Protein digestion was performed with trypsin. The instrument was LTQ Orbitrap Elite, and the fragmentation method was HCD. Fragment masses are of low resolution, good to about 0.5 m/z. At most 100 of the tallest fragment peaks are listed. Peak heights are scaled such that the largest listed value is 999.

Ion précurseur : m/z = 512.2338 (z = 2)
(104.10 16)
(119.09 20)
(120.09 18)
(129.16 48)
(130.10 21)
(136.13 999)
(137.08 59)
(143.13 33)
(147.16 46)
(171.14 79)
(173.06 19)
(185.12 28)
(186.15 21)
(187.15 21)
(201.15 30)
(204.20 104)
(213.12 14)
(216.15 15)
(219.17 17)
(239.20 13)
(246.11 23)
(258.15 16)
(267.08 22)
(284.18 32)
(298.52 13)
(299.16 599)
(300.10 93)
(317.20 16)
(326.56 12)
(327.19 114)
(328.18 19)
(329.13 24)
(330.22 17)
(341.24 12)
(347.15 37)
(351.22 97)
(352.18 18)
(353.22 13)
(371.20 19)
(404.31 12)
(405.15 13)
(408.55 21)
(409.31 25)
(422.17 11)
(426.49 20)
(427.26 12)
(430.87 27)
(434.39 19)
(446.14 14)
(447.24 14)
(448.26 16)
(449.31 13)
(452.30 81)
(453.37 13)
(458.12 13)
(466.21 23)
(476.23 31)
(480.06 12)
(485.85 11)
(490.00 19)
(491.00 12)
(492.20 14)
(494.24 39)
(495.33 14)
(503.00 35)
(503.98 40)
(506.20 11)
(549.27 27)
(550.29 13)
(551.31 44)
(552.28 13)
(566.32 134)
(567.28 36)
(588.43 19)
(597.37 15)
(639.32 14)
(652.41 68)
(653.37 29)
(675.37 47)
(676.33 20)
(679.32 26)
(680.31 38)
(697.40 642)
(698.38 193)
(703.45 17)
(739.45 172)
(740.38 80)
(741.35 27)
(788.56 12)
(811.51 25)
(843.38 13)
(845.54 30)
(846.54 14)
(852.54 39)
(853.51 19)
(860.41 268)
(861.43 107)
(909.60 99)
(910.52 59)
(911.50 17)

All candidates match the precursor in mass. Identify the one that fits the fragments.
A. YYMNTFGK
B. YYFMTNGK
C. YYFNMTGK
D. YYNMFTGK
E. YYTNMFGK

Selected: A, YYMNTFGK. b and y ions matched in the spectrum: 10 for A, 7 for B, 8 for C, 7 for D and 8 for E.

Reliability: firm, 99%
Peaks accounted for: 697.40 y6; 299.16 a2; 860.41 y7; 698.38 y6+i; 566.32 y5; 327.19 b2; 861.43 y7+i; 204.20 y2; 351.22 y3; 452.30 y4; 129.16 y1-H2O; 147.16 y1; 680.31 y6-NH3; 567.28 y5+i; 549.27 y5-NH3; 430.87 y7²⁺; 679.32 y6-H2O; 352.18 y3+i; 453.37 y4+i; 550.29 y5-NH3+i